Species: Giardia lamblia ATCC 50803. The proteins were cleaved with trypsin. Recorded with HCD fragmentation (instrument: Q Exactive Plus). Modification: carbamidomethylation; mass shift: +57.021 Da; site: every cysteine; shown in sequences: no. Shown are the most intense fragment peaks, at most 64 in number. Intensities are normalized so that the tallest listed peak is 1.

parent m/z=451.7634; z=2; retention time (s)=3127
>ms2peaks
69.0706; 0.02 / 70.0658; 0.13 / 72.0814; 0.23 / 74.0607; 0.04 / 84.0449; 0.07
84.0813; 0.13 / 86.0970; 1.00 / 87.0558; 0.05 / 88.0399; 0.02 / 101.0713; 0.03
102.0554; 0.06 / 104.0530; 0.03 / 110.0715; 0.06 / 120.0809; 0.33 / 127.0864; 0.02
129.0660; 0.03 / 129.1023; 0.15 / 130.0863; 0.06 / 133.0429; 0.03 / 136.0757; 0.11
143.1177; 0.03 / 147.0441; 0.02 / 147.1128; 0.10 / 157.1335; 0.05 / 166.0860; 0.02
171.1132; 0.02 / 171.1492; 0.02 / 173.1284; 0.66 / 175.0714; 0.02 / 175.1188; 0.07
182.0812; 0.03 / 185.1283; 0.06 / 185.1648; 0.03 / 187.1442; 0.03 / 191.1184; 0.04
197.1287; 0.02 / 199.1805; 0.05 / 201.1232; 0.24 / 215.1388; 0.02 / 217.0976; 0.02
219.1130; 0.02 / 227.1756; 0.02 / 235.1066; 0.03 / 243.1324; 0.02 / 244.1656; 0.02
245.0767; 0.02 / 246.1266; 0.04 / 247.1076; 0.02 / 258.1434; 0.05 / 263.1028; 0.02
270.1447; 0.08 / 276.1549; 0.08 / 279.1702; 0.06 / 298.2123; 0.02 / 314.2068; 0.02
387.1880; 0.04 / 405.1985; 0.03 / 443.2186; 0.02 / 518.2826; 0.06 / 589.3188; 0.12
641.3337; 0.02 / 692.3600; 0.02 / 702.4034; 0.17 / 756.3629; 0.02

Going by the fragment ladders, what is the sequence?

In neutral form, the 2+ precursor at m/z 451.7634 has a mass of 901.512 Da.

Series: y; read from: C-terminus; start: water plus a proton (19.018):
y1 147.1128: +128.0950 = K
y2 276.1549: +129.0421 = E
y3 405.1985: +129.0436 = E
y4 518.2826: +113.0841 = L/I
y5 589.3188: +71.0362 = A
y6 702.4034: +113.0846 = L/I
The whole peptide (MH+) lies 200.12 above the last y ion, matching possibly L/I + S, or T + V (order not shown)

The b ladder begins at 1.007 (a proton) and is read from the N-terminus:
b2 201.1232: +200.1159 = possibly L/I + S, or T + V (order not shown)
b3 314.2068: +113.0836 = L/I

The steps fix [200.1159 Da]LALEEK, where a mass stands for residues that they leave open. Mass does not tell L from I, so L stands for either.

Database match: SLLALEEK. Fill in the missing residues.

200.1159: SL, 200.116 by calculation
The peptide's calculated mass is 901.512 Da.

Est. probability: 99%
Assigned peaks: 86.0970 = imm L/I, 173.1284 = a2, 201.1232 = b2, 702.4034 = y6, 129.1023 = y1-H2O, 84.0813 = imm K-NH3, 589.3188 = y5, 147.1128 = y1, 276.1549 = y2, 84.0449 = imm E-H2O, 518.2826 = y4, 102.0554 = imm E, 185.1283 = int LA, 130.0863 = y1-NH3, 199.1805 = int LL-CO, 157.1335 = int LA-CO, 258.1434 = y2-H2O, 387.1880 = y3-H2O, 405.1985 = y3, 215.1388 = int LE-CO, 243.1324 = int LE, 314.2068 = b3, 298.2123 = int LLA, 227.1756 = int LL